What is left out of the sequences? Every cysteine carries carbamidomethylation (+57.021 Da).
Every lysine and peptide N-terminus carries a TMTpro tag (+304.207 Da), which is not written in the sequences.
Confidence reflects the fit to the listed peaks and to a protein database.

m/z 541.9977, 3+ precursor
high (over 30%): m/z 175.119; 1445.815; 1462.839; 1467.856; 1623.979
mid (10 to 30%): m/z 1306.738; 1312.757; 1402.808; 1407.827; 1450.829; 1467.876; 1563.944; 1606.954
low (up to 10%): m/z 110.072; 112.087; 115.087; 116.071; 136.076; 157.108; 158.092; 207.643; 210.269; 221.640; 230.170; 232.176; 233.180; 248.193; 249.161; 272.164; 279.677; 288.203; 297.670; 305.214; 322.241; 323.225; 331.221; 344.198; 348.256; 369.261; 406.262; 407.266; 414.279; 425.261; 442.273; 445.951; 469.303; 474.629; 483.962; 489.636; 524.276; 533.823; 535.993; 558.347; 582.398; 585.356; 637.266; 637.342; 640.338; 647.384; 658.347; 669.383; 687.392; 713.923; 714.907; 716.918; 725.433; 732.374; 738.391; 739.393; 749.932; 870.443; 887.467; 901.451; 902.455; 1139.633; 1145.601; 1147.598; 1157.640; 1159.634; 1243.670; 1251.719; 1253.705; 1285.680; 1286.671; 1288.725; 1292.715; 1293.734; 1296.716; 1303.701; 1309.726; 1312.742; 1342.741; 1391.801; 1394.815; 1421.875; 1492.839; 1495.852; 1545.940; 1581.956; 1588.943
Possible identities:
1) KAEEINRR [0.98]
PTMs: only the fixed ones
Theoretical neutral mass: 1622.9713 Da
Mass error: -0.0 ppm
Explained intensity: 30%
Backbone bonds with an ion: 5 of 7
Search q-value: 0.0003
Protein: Scaffold protein ILK (ILK, A0A9F2R9U8)
Taxon: Python bivittatus
Precursor neutral mass: 1622.971 Da
Matched peaks:
- y1, 175.119
- y2, 331.221
- y4, 558.347
- y4++, 279.677
- y5, 687.392
- y5++, 344.198
- y7, 887.467
- b1++, 369.261
- b3++, 469.303
- b4++, 533.823
- b6++, 647.384
- b7++, 725.433
- y1-H2O, 157.108
- y1-NH3, 158.092
- y5-H2O, 669.383
- y7-NH3, 870.443
- b7-NH3++, 716.918
- parent-H2O+++, 535.993
- parent, 1623.979
- immonium R-NH3, 112.087
- cleaved tag, 305.214

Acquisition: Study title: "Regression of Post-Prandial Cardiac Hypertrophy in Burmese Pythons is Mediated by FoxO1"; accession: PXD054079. Species of origin: Python bivittatus. Recorded for this sample: material: heart ventricle tissue; mixed: pooled feeding timepoints (TMT multiplex). Digestion: trypsin. Measurements were performed with Q Exactive HF-X as the instrument. Note that fragments of known charge are reported as if singly charged.